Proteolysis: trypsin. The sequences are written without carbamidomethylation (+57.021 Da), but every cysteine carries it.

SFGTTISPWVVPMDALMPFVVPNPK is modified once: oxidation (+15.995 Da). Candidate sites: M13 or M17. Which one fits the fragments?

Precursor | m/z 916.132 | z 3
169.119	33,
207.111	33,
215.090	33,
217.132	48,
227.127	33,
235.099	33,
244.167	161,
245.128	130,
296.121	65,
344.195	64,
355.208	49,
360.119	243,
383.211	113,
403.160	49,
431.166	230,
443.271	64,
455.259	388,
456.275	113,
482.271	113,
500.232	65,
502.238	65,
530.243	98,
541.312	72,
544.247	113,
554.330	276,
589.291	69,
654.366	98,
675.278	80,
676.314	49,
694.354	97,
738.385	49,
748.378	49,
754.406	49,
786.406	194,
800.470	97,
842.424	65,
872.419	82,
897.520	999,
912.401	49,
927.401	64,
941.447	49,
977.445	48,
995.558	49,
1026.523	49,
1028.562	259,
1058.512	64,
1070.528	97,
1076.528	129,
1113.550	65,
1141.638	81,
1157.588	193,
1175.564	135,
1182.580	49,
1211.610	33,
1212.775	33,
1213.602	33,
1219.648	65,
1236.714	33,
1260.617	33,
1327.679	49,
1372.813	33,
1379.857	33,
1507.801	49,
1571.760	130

A fit to y(9) at 1028.562, y(10) at 1141.638 and y(12) at 1327.679 is obtained with M13 and not with M17. The residue carrying it is M13: SFGTTISPWVVPM(ox)DALMPFVVPNPK.

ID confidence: almost certain
Fragment ions: a(2) at 207.11, int(LM-CO) at 217.13, b(2) at 235.10, y(2) at 244.17, int(LM) at 245.13, int(PFV) at 344.20, int(PM(ox)D) at 360.12, int(PWV) at 383.21, y(4) at 455.26, int(PWVV) at 482.27, int(PM(ox)DAL) at 544.25, y(5) at 554.33, b(6)-H2O at 589.29, int(PFVVPN) at 654.37, int(PM(ox)DALM) at 675.28, b(7)-H2O at 676.31, b(7) at 694.35, y(14)-CH4SO++ at 754.41, y(14)++ at 786.41, y(7) at 800.47, y(8) at 897.52, b(9) at 977.45, y(9) at 1028.56, b(10)-H2O at 1058.51, y(19)++ at 1070.53, b(10) at 1076.53, y(10) at 1141.64, b(11)-H2O at 1157.59, b(11) at 1175.56, y(22)-NH3++ at 1219.65, y(12) at 1327.68, y(14)-CH4SO at 1507.80, y(14) at 1571.76